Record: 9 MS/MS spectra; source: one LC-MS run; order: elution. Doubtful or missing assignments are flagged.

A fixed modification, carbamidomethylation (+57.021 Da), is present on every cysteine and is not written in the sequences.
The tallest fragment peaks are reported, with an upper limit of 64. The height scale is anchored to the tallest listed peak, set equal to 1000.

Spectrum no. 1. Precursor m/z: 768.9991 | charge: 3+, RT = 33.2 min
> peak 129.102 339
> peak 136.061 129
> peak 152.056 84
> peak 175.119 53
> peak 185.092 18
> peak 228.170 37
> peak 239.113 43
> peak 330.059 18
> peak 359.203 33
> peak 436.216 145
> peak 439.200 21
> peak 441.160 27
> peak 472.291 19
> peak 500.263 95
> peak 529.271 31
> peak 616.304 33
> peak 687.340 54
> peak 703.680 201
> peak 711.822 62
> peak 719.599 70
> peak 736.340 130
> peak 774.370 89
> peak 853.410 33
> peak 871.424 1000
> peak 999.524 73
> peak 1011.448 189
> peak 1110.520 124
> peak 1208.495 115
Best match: S(ph)RSGSS(ph)QELDVKPSASPQER (very low, 15%); or S(ph)RSGS(ph)SQELDVKPSASPQER (very low, 15%); or S(ph)RS(ph)GSSQELDVKPSASPQER (very low, 15%); or SRS(ph)GSS(ph)QELDVKPSASPQER (very low, 15%)
Measured neutral mass: 2303.975 Da
Fragment annotation under the best match: y(1) (175.119) | internal PS (185.092) | internal VK (228.170) | y(8)++ (436.216) | b(8)-H3PO4++ (441.160) | y(9)++ (500.263) | y(4) (529.271) | y(5) (616.304) | y(6) (687.340) | precursor-H3PO4+++ (736.340) | y(7) (774.370) | y(8)-H2O (853.410) | y(8) (871.424) | y(9) (999.524) | b(11)-H3PO4 (1208.495)

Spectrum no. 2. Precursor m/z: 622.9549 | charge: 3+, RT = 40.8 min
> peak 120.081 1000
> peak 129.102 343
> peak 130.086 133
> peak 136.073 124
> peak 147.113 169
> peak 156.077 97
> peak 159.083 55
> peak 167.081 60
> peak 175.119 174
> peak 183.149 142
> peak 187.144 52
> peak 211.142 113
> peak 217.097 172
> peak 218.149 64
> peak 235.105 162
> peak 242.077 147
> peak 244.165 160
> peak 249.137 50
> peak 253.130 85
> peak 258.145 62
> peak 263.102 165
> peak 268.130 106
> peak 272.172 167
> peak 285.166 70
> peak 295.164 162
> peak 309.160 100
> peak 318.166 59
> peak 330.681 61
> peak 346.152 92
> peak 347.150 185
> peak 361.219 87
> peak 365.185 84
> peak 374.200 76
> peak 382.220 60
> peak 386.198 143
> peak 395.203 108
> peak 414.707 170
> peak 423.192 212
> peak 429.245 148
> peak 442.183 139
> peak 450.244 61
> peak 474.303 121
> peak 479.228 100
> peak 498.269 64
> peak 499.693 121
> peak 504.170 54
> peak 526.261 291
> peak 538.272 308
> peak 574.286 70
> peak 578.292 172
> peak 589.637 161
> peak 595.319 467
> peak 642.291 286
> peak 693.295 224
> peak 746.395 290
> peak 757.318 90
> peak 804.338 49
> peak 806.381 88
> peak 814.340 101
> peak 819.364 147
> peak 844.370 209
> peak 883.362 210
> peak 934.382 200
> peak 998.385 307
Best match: RGAPSS(ph)PATGVLPS(ph)PQGK (medium, 70%); or RGAPS(ph)SPATGVLPS(ph)PQGK (very low, 25%)
Organism: Homo sapiens; Measured neutral mass: 1865.843 Da
Fragment annotation under the best match: y(1)-H2O (129.102) | y(1)-NH3 (130.086) | y(1) (147.113) | internal TGV (258.145) | b(3) (285.166) | b(7)-H3PO4++ (318.166) | y(6)++ (347.150) | b(4) (382.220) | y(4) (429.245) | y(5)-H3PO4 (498.269) | b(6)-H3PO4 (538.272) | y(6)-H3PO4 (595.319) | y(6) (693.295) | b(8) (804.338) | y(7) (806.381)

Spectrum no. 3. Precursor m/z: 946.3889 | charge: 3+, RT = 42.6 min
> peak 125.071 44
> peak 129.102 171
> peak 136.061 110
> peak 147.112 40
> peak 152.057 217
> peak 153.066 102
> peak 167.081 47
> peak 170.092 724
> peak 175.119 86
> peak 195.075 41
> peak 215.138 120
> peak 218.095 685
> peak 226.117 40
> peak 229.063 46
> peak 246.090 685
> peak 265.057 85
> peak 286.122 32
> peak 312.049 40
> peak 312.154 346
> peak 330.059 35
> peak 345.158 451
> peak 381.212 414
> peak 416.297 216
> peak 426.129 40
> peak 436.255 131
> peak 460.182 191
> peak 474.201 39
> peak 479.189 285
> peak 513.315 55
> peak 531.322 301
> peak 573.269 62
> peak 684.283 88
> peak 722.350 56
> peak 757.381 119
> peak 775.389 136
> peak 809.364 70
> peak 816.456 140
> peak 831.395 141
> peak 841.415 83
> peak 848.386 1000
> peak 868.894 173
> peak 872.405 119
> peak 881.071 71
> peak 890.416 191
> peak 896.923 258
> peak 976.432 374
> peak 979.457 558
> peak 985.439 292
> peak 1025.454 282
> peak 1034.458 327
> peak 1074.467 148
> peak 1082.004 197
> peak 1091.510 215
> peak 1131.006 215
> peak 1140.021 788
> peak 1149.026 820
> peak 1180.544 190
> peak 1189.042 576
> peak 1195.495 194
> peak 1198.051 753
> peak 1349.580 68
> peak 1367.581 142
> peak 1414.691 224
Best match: NMVDLVNTHHLHSS(ph)S(ph)DDEDDRLK (very low, 30%); or NMVDLVNTHHLHS(ph)SS(ph)DDEDDRLK (very low, 25%); or NMVDLVNT(ph)HHLHSSS(ph)DDEDDRLK (very low, 10%); or NMVDLVNTHHLHS(ph)S(ph)SDDEDDRLK (very low, 10%)
Measured neutral mass: 2836.145 Da
Fragment annotation under the best match: y(1)-H2O (129.102) | y(1) (147.112) | a(2) (218.095) | b(2)-NH3 (229.063) | b(2) (246.090) | b(3) (345.158) | y(3) (416.297) | b(4) (460.182) | y(4)-H2O (513.315) | y(4) (531.322) | b(5) (573.269) | y(6)-H2O (757.381) | y(6) (775.389) | y(7)-H2O (872.405) | y(7) (890.416) | y(9)-H3PO4 (1074.467)

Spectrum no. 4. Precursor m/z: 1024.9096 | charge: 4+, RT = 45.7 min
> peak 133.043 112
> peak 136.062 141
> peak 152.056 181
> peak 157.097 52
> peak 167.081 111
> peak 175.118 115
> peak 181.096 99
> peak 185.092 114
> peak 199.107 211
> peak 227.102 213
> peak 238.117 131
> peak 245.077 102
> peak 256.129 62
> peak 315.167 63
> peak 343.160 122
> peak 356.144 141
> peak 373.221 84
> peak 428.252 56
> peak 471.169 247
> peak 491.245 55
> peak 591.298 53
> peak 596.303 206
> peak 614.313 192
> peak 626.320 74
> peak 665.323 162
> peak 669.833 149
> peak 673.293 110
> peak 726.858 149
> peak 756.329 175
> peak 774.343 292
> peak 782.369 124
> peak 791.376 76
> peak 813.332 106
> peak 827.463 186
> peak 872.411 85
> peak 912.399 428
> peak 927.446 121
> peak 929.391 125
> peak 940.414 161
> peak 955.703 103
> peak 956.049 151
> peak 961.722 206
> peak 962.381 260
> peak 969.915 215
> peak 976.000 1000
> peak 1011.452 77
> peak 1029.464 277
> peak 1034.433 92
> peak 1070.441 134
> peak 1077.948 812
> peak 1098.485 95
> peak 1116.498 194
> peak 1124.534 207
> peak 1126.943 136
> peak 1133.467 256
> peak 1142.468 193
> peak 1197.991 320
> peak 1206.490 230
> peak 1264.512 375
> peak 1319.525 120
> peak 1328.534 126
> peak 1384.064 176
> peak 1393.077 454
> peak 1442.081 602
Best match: TGPTSGLCPSASPEEDEESEDY(ph)QNSAS(ph)IHQWRESR (low, 40%); or TGPTSGLCPSASPEEDEESEDY(ph)QNSASIHQWRES(ph)R (low, 40%); or TGPTSGLCPSASPEEDEESEDY(ph)QNS(ph)ASIHQWRESR (very low, 5%)
Organism: Homo sapiens; Measured neutral mass: 4095.609 Da
Fragment annotation under the best match: C(cam) immonium (133.043) | internal PS-CO (157.097) | internal PS-H2O (167.081) | y(1) (175.118) | internal PT-H2O (181.096) | internal PS (185.092) | internal PT (199.107) | internal PE (227.102) | b(3)-H2O (238.117) | internal ED (245.077) | b(3) (256.129) | internal GPTS (343.160) | internal PEE (356.144) | internal PEED (471.169) | b(7)-H2O (596.303) | b(7) (614.313) | y(10)-H3PO4++ (626.320) | y(11)-H3PO4++ (669.833) | y(12)-H3PO4++ (726.858) | b(8)-H2O (756.329) | b(8) (774.343) | y(14)-H3PO4++ (912.399) | b(10)-H2O (940.414) | y(15)-H3PO4++ (969.915) | b(11)-H2O (1011.452) | b(11) (1029.464) | y(16)-H3PO4++ (1034.433) | y(17)-H3PO4++ (1077.948) | b(12)-H2O (1098.485) | b(12) (1116.498) | y(17)++ (1126.943) | y(18)-H3PO4++ (1142.468) | y(20)-H3PO4++ (1264.512) | y(23)-H3PO4++ (1442.081)

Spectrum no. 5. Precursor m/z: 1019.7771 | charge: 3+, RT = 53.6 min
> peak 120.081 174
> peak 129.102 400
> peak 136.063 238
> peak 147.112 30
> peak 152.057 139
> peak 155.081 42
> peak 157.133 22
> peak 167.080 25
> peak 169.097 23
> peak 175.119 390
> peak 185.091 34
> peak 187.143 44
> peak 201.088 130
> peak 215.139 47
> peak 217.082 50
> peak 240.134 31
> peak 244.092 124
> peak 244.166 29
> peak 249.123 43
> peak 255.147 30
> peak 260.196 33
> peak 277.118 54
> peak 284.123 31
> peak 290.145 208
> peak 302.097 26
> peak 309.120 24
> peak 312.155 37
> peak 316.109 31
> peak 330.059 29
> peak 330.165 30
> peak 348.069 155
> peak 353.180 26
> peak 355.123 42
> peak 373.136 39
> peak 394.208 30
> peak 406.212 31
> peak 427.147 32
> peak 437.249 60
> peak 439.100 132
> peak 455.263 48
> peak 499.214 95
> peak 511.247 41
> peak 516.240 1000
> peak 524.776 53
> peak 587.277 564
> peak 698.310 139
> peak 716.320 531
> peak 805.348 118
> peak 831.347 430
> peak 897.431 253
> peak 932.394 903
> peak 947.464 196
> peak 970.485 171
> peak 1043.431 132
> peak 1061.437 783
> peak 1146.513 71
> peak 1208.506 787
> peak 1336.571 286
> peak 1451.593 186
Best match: IKGSS(ph)PGIQDTLEAEDGAFETDEAPEDR (medium, 70%); or IKGS(ph)SPGIQDTLEAEDGAFETDEAPEDR (very low, 20%)
Organism: Homo sapiens; Measured neutral mass: 3056.309 Da
Fragment annotation under the best match: F immonium (120.081) | internal PG (155.081) | internal AP (169.097) | y(1) (175.119) | internal TL-CO (187.143) | internal EA (201.088) | internal TL (215.139) | internal DT (217.082) | internal QD (244.092) | internal FE-CO (249.123) | internal FE (277.118) | y(2) (290.145) | internal EDG (302.097) | internal DTL-H2O (312.155) | internal DTL (330.165) | internal AEDG (373.136) | b(5)-H3PO4 (455.263) | y(4)-NH3 (499.214) | internal PGIQD (511.247) | y(4) (516.240) | y(5) (587.277) | y(6)-H2O (698.310) | y(6) (716.320) | y(7) (831.347) | y(8) (932.394) | y(9)-H2O (1043.431) | y(9) (1061.437) | b(11)-H2O (1146.513) | y(10) (1208.506) | y(12) (1336.571) | y(13) (1451.593)

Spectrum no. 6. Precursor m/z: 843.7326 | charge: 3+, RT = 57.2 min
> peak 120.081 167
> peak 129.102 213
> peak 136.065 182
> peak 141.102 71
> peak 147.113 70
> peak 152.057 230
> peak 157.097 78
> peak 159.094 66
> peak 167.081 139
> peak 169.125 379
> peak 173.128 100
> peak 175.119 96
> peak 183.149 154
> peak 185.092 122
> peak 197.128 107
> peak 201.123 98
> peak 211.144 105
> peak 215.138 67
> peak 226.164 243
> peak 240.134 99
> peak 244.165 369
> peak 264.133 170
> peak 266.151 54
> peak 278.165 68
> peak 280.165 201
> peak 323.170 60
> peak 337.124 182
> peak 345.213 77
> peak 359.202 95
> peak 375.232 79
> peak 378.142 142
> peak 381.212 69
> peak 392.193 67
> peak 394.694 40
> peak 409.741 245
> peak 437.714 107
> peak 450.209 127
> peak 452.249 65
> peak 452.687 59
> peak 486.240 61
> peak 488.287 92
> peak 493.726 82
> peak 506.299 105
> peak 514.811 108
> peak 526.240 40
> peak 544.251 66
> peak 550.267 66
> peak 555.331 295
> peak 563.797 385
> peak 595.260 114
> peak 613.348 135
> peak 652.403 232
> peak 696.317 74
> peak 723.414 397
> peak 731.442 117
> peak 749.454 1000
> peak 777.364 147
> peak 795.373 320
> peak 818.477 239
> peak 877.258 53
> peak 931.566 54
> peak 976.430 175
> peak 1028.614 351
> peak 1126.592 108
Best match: LSPFHGSS(ph)PPQSTPLS(ph)PPPLTPK (low, 50%); or LSPFHGS(ph)SPPQSTPLS(ph)PPPLTPK (very low, 20%); or LSPFHGSSPPQST(ph)PLS(ph)PPPLTPK (very low, 10%); or LSPFHGSSPPQS(ph)TPLS(ph)PPPLTPK (very low, 5%)
Organism: Homo sapiens; Measured neutral mass: 2528.176 Da
Fragment annotation under the best match: F immonium (120.081) | y(1)-H2O (129.102) | y(1) (147.113) | internal SP-CO (157.097) | internal SP-H2O (167.081) | a(2) (173.128) | internal PL-CO (183.149) | internal SP (185.092) | internal LT-H2O (197.128) | b(2) (201.123) | internal PL (211.144) | internal LT (215.138) | y(2) (244.165) | b(3)-H2O (280.165) | internal PPQ (323.170) | y(3) (345.213) | y(7)++ (375.232) | internal PLS(ph) (378.142) | y(8)-H3PO4++ (409.741) | internal PPPLT (506.299) | y(10)-H3PO4++ (514.811) | internal PFHGS (526.240) | y(10)++ (563.797) | y(6) (652.403) | y(7)-H2O (731.442) | y(7) (749.454) | b(8)-H3PO4 (795.373) | y(8)-H3PO4 (818.477) | y(9)-H3PO4 (931.566) | y(10)-H3PO4 (1028.614) | y(10) (1126.592)

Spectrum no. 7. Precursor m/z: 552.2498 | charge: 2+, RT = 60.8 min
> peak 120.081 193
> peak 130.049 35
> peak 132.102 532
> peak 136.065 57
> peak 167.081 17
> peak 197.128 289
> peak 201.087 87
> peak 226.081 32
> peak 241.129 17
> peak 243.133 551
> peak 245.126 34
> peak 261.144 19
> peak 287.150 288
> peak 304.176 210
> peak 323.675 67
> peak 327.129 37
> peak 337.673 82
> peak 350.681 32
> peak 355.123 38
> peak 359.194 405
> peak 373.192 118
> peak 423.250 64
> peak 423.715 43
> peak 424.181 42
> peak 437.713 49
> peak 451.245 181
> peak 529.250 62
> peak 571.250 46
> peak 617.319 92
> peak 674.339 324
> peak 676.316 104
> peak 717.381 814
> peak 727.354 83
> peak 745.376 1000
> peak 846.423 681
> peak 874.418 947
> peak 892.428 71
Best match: FRFPS(ph)GAEL (high, 99%)
Modified residues: phosphorylation on S5; Formula: C48H71N12O16P; Calculated monoisotopic mass: 1102.4849 Da; Organism: Homo sapiens; Measured neutral mass: 1102.485 Da
Fragment annotation: F immonium (120.081) | y(1) (132.102) | internal AE (201.087) | y(2)-H2O (243.133) | internal FP (245.126) | y(2) (261.144) | b(2)-NH3 (287.150) | b(2) (304.176) | b(6)-H3PO4++ (337.673) | b(7)-H3PO4++ (373.192) | a(3) (423.250) | b(8)-H3PO4++ (437.713) | b(3) (451.245) | b(5)-H3PO4 (617.319) | b(6)-H3PO4 (674.339) | b(7)-H3PO4 (745.376) | b(8)-H3PO4 (874.418)

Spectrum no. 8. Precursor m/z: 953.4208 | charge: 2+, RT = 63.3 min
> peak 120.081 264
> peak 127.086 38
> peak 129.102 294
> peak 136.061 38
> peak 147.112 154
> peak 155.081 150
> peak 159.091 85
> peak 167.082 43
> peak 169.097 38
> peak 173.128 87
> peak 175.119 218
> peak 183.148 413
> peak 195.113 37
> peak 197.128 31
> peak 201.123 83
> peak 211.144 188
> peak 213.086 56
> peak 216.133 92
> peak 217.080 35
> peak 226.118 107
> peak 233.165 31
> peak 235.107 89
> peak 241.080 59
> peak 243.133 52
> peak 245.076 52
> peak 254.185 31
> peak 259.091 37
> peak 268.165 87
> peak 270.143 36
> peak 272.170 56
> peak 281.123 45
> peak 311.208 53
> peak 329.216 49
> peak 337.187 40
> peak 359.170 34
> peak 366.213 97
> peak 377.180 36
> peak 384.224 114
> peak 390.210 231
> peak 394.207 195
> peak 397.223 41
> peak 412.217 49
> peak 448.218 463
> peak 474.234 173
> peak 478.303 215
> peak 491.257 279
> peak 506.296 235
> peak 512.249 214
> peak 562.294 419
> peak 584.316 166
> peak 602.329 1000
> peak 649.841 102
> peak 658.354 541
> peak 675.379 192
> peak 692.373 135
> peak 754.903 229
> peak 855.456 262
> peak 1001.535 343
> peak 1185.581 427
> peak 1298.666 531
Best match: GSGPLLS(ph)DSGS(ph)LLATGSAR (low, 60%); or GSGPLLS(ph)DS(ph)GSLLATGSAR (very low, 25%)
Organism: Homo sapiens; Measured neutral mass: 1904.827 Da
Fragment annotation under the best match: y(1) (175.119) | internal GPL (268.165) | b(4)-H2O (281.123) | a(5) (384.224) | y(4) (390.210) | b(5)-H2O (394.207) | b(5) (412.217) | y(5)-NH3 (474.234) | y(5) (491.257) | y(6) (562.294) | y(7)-NH3 (658.354) | y(7) (675.379) | y(11)-H3PO4 (1001.535)

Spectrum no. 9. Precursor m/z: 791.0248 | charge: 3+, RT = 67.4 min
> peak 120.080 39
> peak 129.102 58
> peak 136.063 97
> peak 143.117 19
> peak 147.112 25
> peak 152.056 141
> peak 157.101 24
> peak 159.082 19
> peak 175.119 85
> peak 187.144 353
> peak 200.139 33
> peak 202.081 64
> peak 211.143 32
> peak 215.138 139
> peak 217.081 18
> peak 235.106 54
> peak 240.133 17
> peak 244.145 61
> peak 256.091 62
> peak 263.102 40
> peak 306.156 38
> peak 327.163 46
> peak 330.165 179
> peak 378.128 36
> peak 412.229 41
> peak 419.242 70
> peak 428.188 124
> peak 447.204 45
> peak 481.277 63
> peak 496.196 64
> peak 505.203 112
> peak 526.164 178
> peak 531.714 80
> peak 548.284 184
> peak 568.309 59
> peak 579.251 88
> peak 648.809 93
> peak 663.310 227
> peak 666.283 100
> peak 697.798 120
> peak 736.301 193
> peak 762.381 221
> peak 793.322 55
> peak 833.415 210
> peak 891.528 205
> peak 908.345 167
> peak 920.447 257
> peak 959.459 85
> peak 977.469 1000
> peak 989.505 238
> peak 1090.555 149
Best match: RSS(ph)DPLGDTASNLGSAVDELMR (low, 50%); or RS(ph)SDPLGDTASNLGSAVDELMR (low, 50%)
Organism: Homo sapiens; Measured neutral mass: 2370.053 Da
Fragment annotation under the best match: y(1) (175.119) | internal SN (202.081) | internal PL (211.143) | internal DT (217.081) | y(2) (306.156) | y(3) (419.242) | b(4)-H3PO4 (428.188) | b(9)-H2O++ (496.196) | b(9)++ (505.203) | b(4) (526.164) | b(10)-H2O++ (531.714) | y(4) (548.284) | b(13)-H3PO4++ (648.809) | y(5) (663.310) | b(13)++ (697.798) | b(6) (736.301) | y(6) (762.381) | b(7) (793.322) | y(7) (833.415) | b(8) (908.345) | y(8) (920.447) | y(9)-H2O (959.459) | y(9) (977.469) | y(10) (1090.555)

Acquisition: Derived from Homo sapiens. Proteomic and phosphoproteomic profiling of a panel of AML, esophageal and hepatocellular carcinoma cell lines, each grown in three independent cultures, to train a machine learning model that ranks anti-cancer drugs by efficacy. Runs are basal profiles without drug treatment. Experimental condition: material: cancer cell line. The proteins were cleaved with trypsin. Mass spectrometer used: Q Exactive Plus.